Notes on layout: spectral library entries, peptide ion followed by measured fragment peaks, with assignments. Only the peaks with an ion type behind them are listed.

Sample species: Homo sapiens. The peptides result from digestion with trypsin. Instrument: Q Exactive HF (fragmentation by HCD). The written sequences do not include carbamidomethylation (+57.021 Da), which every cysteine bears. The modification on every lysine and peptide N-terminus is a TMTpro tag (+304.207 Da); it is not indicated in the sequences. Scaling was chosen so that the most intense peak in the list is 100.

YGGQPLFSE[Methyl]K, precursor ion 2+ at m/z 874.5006
305.215 : 31 whole tag, 440.284 : 21 a1, 451.321 : 51 y1, 468.279 : 43 b1, 525.301 : 13 b2,
582.322 : 25 b3, 594.379 : 20 y2, 681.412 : 44 y3, 682.382 : 29 a4, 710.381 : 100 b4,
807.437 : 6 b5, 828.480 : 34 y4, 865.987 : 6 prec-NH3^2, 892.524 : 10 a6, 920.518 : 29 b6,
941.563 : 6 y5, 1038.618 : 75 y6, 1067.586 : 17 b7, 1154.620 : 9 b8, 1280.720 : 14 y9,
1297.680 : 5 b9
Confidence: highly likely, 90%

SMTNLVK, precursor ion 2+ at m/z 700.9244
305.215 : 35 whole tag, 392.247 : 34 b1, 451.320 : 100 y1, 523.288 : 21 b2, 550.389 : 39 y2,
624.335 : 19 b3, 663.474 : 18 y3, 692.416 : 14 prec-NH3^2, 738.379 : 50 b4, 777.517 : 16 y4,
823.468 : 16 a5, 851.463 : 63 b5, 878.564 : 15 y5, 922.536 : 7 a6, 950.531 : 56 b6,
1009.612 : 11 y6
Confidence: almost certain, 99%

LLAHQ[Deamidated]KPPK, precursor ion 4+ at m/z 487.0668
110.072 : 100 immonium H, 209.104 : 4 AH internal, 267.109 : 5 HQ[Deamidated] internal, 274.690 : 11 y2^2, 305.215 : 38 whole tag,
323.216 : 13 y3^2, 370.243 : 15 b4^2, 390.304 : 6 a1, 418.299 : 26 b1, 434.764 : 12 b5^2,
451.321 : 35 y1, 531.384 : 32 b2, 539.369 : 11 y4^2, 548.373 : 48 y2, 562.353 : 9 Q[Deamidated]K internal,
574.426 : 4 a3, 602.421 : 73 b3, 603.891 : 4 y5^2, 645.427 : 39 y3, 650.918 : 4 b6^2,
739.482 : 5 b4, 868.520 : 4 b5
Confidence: almost certain, 99%